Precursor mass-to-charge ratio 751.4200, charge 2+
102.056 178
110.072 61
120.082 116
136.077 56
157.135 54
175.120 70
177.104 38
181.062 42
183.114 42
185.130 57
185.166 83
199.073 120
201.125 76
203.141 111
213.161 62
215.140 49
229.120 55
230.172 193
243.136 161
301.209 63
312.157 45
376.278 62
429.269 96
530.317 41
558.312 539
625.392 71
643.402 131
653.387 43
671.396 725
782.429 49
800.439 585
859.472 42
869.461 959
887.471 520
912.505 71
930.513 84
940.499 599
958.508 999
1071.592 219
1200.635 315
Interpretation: [TMT6plex]-AQEIESAIEVLA - almost certain, 99%
Modified residues: a TMT 6/10/11-plex tag on the N-terminus; Monoisotopic mass: 1500.8238 Da; Share of listed intensity explained: 89%; Backbone bonds with an ion: 10 of 11; Protein match: ATP-dependent Clp protease ATP-binding subunit (clpC2, Q0K1F3); Position in protein: 270-281; Protein's organism: Cupriavidus necator; Observed mass: 1500.825 Da; Cleavage: one end was not made by the enzyme
Peak assignments:
102.056 immonium E
185.130 y2-H2O
185.166 internal VL-CO
201.125 internal EV-CO
203.141 y2
213.161 internal VL
215.140 internal EI-CO
229.120 internal EV
230.172 tag ion
243.136 internal EI
301.209 b1
429.269 b2
530.317 a3
558.312 b3
643.402 a4
653.387 b4-H2O
671.396 b4
782.429 b5-H2O
800.439 b5
859.472 a6
869.461 b6-H2O
887.471 b6
930.513 a7
940.499 b7-H2O
958.508 b7
1071.592 b8
1200.635 b9

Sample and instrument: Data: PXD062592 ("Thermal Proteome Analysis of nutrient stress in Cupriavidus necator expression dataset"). The sample was prepared from Cupriavidus necator H16. Experimental condition: strain: H16; material: cells. The protease here was trypsin. MS/MS acquired on Q Exactive. Note that fragments of known charge are reported as if singly charged.